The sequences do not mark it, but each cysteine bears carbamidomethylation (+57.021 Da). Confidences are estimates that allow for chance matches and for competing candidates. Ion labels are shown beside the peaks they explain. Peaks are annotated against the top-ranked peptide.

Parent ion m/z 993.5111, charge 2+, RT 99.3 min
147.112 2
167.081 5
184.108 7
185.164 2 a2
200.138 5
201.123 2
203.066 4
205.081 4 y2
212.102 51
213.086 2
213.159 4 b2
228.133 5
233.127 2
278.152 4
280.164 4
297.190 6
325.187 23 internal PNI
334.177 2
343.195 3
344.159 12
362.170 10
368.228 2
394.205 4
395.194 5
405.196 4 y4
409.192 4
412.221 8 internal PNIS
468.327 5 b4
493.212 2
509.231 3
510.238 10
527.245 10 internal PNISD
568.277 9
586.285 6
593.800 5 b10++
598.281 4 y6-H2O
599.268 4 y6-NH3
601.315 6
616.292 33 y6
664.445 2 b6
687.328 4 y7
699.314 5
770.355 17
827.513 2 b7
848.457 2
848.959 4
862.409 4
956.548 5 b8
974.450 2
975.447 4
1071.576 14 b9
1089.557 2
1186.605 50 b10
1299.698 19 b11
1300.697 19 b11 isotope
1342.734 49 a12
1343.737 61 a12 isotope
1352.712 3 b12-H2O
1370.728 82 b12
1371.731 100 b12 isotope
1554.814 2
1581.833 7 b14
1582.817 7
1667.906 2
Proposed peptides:
#1 VIVRPVYEDDLAPNISDA - confident
Molecular formula: C88H140N22O30 | Cleavages seen: 11 of 17 | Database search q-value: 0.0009 | Protein's organism: Mytilus edulis | Measured neutral mass: 1985.008 Da

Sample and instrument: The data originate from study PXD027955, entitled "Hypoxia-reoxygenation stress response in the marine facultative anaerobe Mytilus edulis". Sample origin: Mytilus edulis. The sample: material: digestive gland mitochondria; extract: phosphoprotein enrichment; treatment: hypoxia-reoxygenation (10 min anoxia, 15 min reoxygenation). Protease: trypsin. Instrument | Q Exactive.